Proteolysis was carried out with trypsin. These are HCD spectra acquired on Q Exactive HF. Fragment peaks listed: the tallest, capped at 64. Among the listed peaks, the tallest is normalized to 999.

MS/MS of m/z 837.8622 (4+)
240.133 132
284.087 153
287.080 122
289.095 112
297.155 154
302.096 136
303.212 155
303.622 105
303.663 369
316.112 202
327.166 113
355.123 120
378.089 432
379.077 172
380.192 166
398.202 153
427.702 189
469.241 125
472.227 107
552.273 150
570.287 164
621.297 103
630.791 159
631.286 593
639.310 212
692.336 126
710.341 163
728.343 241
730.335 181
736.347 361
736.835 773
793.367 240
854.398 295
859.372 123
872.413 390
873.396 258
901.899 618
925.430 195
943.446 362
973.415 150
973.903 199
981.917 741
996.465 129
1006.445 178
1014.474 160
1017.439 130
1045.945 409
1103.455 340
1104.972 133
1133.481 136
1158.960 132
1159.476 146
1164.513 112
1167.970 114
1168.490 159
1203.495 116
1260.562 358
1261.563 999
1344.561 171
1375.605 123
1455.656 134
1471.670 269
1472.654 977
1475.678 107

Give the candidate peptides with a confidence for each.
TPGAATASASGAAEDGAC(cam)GC(cam)LPNPGTFEEC(cam)HR(cit)K [good, 85%]

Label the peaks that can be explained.
int EDG-H2O 284.087
int GAC(cam) 289.095
int PGAA 297.155
int EDG 302.096
int AED 316.112
b4+ 327.166
int C(cam)GC(cam) 378.089
b5-H2O+ 380.192
b5+ 398.202
int PGAATA 469.241
b7-H2O+ 552.273
b7+ 570.287
y10++ 631.286
b8-H2O+ 639.310
b9-H2O+ 710.341
b9+ 728.343
y5+ 730.335
y12++ 736.835
y13++ 793.367
b11-H2O+ 854.398
y6+ 859.372
b11+ 872.413
y14++ 873.396
y15++ 901.899
b12-H2O+ 925.430
b12+ 943.446
y16-NH3++ 973.415
y16++ 981.917
b13-H2O+ 996.465
y7+ 1006.445
b13+ 1014.474
y17++ 1017.439
y18++ 1045.945
y19++ 1103.455
y20-H2O++ 1158.960
y20-NH3++ 1159.476
y9+ 1164.513
y20++ 1167.970
y21++ 1203.495
y10+ 1261.563
y11+ 1375.605
y12-NH3+ 1455.656
y12+ 1472.654